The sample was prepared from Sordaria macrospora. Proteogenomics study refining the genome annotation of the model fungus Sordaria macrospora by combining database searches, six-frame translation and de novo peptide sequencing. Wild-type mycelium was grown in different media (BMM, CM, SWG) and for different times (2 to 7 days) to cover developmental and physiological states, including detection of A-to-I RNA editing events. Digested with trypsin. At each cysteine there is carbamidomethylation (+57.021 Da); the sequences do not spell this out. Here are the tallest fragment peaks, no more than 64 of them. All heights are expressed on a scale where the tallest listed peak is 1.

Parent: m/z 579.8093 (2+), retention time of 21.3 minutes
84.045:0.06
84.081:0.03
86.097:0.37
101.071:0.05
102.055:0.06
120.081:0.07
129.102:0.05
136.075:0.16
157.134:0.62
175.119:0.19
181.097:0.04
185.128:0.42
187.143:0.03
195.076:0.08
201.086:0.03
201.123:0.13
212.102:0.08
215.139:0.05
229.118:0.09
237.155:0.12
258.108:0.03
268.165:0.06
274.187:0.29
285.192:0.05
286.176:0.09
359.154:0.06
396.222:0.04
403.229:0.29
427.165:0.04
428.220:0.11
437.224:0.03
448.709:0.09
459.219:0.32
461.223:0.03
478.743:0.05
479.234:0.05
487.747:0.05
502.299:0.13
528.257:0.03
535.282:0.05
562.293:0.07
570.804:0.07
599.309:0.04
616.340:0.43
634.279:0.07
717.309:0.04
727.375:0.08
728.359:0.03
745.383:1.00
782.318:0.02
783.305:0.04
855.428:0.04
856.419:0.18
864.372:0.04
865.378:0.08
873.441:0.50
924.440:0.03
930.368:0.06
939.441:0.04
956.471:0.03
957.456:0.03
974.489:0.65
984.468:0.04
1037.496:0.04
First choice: ALTQENVEVR
Probability correct: 0.99
Alternative assignments: nothing close
Modified residues: none
Calculated monoisotopic mass: 1157.6041 Da
Bond coverage: 8 of 9
Species: Sordaria macrospora
Order not shown by the fragments: A1-L2
Ion assignments: 84.045: Imm-E-H2O, 86.097: Imm-L/I, 101.071: Imm-Q, 102.055: Imm-E, 157.134: a2, 175.119: y1, 185.128: b2, 187.143: int. LT-CO, 201.123: int. VE-CO, 215.139: int. LT, 229.118: int. VE, 258.108: int. QE, 268.165: b3-H2O, 274.187: y2, 286.176: b3, 359.154: int. TQE, 396.222: b4-H2O, 403.229: y3, 428.220: y7-H2O^2, 437.224: y7^2, 478.743: y8-H2O^2, 479.234: y8-NH3^2, 487.747: y8^2, 502.299: y4, 535.282: y9-H2O^2, 570.804: parent-H2O^2, 599.309: y5-NH3, 616.340: y5, 727.375: y6-H2O, 728.359: y6-NH3, 745.383: y6, 855.428: y7-H2O, 856.419: y7-NH3, 873.441: y7, 956.471: y8-H2O, 957.456: y8-NH3, 974.489: y8